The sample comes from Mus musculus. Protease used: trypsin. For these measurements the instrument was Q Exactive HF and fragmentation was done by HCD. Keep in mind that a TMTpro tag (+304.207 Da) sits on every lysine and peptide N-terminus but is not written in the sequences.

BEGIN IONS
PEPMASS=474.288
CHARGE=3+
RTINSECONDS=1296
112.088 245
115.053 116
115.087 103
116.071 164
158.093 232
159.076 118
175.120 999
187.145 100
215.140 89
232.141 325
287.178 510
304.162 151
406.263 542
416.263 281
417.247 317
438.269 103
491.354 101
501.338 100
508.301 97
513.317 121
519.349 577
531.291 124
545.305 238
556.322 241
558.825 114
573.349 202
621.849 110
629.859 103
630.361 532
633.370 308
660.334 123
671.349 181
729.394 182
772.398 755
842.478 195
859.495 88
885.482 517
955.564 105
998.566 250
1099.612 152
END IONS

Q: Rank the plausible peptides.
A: TIITDRIER - very high

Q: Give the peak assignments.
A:
y_1: 175.12
y_6-NH3: 772.40
b_2: 519.35
b_1: 406.26
y_7-NH3: 885.48
y_4++: 287.18
y_3: 417.25
y_8-NH3: 998.57
immonium R-NH3: 112.09
y_4-NH3: 556.32
y_1-NH3: 158.09
y_4: 573.35
y_5-NH3: 671.35
y_2: 304.16
a_2: 491.35
internal IT-CO: 187.15
b_2-H2O: 501.34
y_8++: 508.30
internal IT: 215.14